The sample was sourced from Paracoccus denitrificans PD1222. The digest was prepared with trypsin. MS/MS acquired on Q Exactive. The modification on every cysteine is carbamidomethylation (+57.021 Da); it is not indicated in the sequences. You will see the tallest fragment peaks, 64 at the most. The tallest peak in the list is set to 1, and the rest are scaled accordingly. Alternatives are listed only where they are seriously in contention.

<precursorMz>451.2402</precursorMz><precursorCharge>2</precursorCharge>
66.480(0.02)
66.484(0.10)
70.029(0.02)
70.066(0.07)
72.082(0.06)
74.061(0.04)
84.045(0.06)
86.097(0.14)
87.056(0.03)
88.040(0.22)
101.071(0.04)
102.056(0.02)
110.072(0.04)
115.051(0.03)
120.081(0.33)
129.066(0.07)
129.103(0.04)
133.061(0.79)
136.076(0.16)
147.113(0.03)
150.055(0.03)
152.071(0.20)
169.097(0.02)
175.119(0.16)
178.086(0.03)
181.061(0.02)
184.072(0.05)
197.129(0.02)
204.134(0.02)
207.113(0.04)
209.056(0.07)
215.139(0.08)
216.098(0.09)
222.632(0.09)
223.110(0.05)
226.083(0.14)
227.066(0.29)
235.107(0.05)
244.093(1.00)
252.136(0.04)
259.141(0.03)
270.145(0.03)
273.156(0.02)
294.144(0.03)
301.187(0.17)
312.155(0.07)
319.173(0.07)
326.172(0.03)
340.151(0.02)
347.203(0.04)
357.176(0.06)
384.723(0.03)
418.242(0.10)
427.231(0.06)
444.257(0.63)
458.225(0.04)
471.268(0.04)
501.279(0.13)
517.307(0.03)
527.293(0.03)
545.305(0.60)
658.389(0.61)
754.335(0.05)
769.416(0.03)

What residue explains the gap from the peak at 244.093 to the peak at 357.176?
That is a gap of 113.083, so it matches leucine or isoleucine (L/I) (residue mass 113.084).

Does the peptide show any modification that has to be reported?
No.

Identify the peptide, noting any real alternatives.
  DQITPATR, confident, 99%

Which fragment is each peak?
244.09 = b2+, 444.26 = y4+, 658.39 = y6+, 545.31 = y5+, 227.07 = b2-NH3+, 88.04 = a1+, 175.12 = y1+, 86.10 = L/I immonium, 226.08 = b2-H2O+, 222.63 = y4++, 216.10 = a2+, 215.14 = int(IT), 70.07 = P immonium, 427.23 = y4-NH3+, 357.18 = b3+, 84.05 = Q-NH3 immonium, 101.07 = Q immonium, 74.06 = T immonium, 458.23 = b4+, 347.20 = y3+, 252.14 = int(TPA-H2O), 259.14 = y2-NH3+, 384.72 = y7-H2O++, 769.42 = y7-NH3+, 270.15 = int(TPA), 527.29 = y5-H2O+, 169.10 = int(PA), 340.15 = b3-NH3+, 197.13 = int(IT-H2O), 273.16 = y5++

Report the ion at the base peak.
What appears at m/z 244.093 is b2+, namely the first 2 residues (DQ), charge 1+.

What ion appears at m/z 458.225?
m/z 458.225 corresponds to b4+, i.e. the first 4 residues (DQIT), charge 1+.

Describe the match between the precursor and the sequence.
Error in ppm: -0.7 (calculated m/z 451.2405).

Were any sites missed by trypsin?
No missed sites.